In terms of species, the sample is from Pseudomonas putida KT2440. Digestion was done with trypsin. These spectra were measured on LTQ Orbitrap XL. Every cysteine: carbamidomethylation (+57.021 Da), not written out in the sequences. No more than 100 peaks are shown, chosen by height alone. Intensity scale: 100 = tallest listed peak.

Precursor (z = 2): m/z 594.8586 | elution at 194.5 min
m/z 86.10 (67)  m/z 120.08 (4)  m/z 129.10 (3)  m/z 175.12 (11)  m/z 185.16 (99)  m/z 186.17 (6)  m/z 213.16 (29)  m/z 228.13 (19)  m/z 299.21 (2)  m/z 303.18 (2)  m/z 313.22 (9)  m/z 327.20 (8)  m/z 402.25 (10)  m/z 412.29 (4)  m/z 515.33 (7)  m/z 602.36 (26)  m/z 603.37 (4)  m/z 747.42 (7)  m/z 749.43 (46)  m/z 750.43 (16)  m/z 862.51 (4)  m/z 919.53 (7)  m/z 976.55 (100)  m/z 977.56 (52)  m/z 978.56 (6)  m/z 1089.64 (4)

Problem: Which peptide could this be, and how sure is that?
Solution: VLGGLFSIVQR
Reliability: 0.99

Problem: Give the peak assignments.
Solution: immonium L/I 86.10, immonium F 120.08, y1 175.12, a2 185.16, a2 M+1 186.17, b2 213.16, internal VQ 228.13, a4 299.21, y2 303.18, b4 327.20, y3 402.25, y4 515.33, y5 602.36, y5 M+1 603.37, y6 749.43, y6 M+1 750.43, y7 862.51, y8 919.53, y9 976.55, y9 M+1 977.56, y9 M+2 978.56, y10 1089.64

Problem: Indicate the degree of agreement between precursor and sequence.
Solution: The mass error is 0.0 ppm, as the calculated m/z is 594.8586.